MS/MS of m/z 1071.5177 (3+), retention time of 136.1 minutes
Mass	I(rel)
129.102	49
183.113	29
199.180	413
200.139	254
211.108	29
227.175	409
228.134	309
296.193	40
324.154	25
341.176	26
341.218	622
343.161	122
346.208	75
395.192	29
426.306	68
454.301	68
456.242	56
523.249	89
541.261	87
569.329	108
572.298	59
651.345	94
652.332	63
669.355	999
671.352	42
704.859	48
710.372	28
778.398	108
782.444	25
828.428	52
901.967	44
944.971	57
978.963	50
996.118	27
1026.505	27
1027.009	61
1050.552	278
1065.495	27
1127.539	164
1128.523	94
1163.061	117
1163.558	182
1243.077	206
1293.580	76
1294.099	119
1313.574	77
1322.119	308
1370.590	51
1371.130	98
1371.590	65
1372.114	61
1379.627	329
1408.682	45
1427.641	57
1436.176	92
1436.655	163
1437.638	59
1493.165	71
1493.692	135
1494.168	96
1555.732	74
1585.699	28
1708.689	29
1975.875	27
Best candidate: LLNLDGTC[+57.0215]ADSYSFVFSRDPNGLPPEAQK selected as M+1
Match confidence: 90%
Modified residues: carbamidomethylation on C8
Calculated mass: 3210.5292 Da
Intensity explained: 81%
Protein match: Retinol-binding protein 4 (RBP4, P02753)
Residues the ladder does not order: D10-S11, S13-V15, S17-D19, P20-G22, P25-E26, A27-K29
Peak annotations: y(1)-18 = 129.102; a(2) = 199.180; int. LN-28 = 200.139; b(2) = 227.175; int. LN = 228.134; int. PPE = 324.154; b(3) = 341.218; int. NLD = 343.161; y(3) = 346.208; int. PPEA = 395.192; a(4) = 426.306; b(4) = 454.301; int. LNLD = 456.242; int. PPEAQ = 523.249; b(5) = 569.329; y(5) = 572.298; y(6)-18 = 651.345; y(6)-17 = 652.332; y(6) = 669.355; y(13)^2 = 704.859; b(7)-17 = 710.372; y(14)^2 = 778.398; y(7) = 782.444; y(17)^2 = 944.971; y(18)^2 = 1026.505; y(18)^2 iso1 = 1027.009; y(10) = 1050.552; parent-17^3 = 1065.495; y(20)^2 = 1127.539; y(21)^2 = 1163.061; y(21)^2 iso1 = 1163.558; y(22)^2 = 1243.077; y(23)^2 = 1293.580; y(24)-17^2 = 1313.574; y(24)^2 = 1322.119; y(25)-17^2 = 1371.130; y(25)^2 = 1379.627; y(26)-17^2 = 1427.641; y(26)^2 = 1436.176; y(27)^2 = 1493.165

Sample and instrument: The sample was obtained from Homo sapiens. Sample conditions: material: UPS1 protein standard spike-in; dose: 600 fmol UPS1; method: Q Exactive shotgun LC-MS/MS. The digesting enzyme was trypsin. Fragmentation was carried out by HCD.